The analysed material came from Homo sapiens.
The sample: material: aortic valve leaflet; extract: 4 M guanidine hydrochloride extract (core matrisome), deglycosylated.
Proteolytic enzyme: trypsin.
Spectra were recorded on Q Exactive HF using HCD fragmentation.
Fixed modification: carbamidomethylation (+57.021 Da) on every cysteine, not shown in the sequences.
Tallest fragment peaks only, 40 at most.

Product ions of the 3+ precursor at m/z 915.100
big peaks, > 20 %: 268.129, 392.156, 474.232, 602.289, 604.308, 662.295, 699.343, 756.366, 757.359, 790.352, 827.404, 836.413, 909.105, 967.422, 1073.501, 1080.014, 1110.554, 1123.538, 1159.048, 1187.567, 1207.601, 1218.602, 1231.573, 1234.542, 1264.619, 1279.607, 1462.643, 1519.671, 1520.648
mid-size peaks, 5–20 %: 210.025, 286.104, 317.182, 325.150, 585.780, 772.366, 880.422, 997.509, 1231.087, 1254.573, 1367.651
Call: QGPSGASGERGPP[Oxidation]GPMGPP[Oxidation]GLAGPPGESGR (0.80) / QGPSGASGERGP[Oxidation]PGPMGPP[Oxidation]GLAGPPGESGR (0.05)
Source protein: Collagen alpha-1(I) chain (COL1A1, P02452)
Fragment annotation under the best match: 602.289 (y(6)) | 699.343 (y(7)) | 756.366 (y(8)) | 827.404 (y(9)) | 997.509 (y(11)) | 1110.554 (y(12)) | 1207.601 (y(13)) | 604.308 (y(13)²⁺) | 1264.619 (y(14)) | 880.422 (y(19)²⁺) | 1080.014 (y(23)²⁺) | 1123.538 (y(24)²⁺) | 1159.048 (y(25)²⁺) | 1187.567 (y(26)²⁺) | 1231.087 (y(27)²⁺) | 1279.607 (y(28)²⁺) | 967.422 (b(11)-NH3) | 1234.542 (b(14)-NH3) | 1462.643 (b(16)-NH3) | 1519.671 (b(17)-NH3) | 909.105 (prec-H2O³⁺) | 268.129 (GPP[Oxidation] internal) | 325.150 (GPP[Oxidation]G internal)